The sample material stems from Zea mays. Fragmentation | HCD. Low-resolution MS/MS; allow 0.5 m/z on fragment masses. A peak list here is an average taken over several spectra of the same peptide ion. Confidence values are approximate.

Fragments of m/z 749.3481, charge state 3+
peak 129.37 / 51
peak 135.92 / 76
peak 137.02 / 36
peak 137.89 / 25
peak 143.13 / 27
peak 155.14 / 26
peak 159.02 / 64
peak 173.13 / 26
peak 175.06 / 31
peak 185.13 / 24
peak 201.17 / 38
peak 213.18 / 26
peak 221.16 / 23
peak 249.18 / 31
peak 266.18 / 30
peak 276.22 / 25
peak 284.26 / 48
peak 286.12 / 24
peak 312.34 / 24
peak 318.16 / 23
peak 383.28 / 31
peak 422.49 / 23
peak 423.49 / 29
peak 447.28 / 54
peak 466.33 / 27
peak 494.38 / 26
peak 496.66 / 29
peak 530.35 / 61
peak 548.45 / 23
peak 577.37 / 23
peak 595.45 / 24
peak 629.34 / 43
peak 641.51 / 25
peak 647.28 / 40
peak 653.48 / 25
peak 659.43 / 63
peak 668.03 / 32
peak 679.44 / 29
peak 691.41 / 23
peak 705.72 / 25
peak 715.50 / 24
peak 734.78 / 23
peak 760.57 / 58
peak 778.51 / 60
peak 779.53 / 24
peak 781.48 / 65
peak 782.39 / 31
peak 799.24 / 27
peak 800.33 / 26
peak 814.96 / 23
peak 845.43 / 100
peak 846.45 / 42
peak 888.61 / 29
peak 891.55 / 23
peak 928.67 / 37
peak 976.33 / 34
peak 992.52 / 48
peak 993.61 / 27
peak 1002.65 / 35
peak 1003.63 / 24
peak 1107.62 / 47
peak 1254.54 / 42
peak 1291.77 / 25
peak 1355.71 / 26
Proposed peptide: MPGYETVLTDFFWEM[Oxidation]VHK
Estimated confidence: almost certain, 99%
Alternatives: n/a
Chemical formula: C105H148N22O29S2 | Monoisotopic mass: 2245.0224 Da | Explained intensity: 42% | Cleavages seen: 12 of 17 | Residues whose order the peaks leave open: P2-G3, Y4-T6, T9-D10, H17-K18
Peak labels:
mz,ion
284.26,y2
383.28,y3
530.35,y4
659.43,y5
845.43,y6
423.49,y6^2+
992.52,y7
1355.71,y10
734.78,y11^2+
705.72,y17^3+
286.12,b3
679.44,b6
778.51,b7
891.55,b8
1107.62,b10
266.18,y2-H2O
201.17,a2
496.66,b9^2+ or y7^2+
1254.54,y9 or b11
159.02,immonium W
779.53,b7 isotope
846.45,y6 isotope
993.61,y7 isotope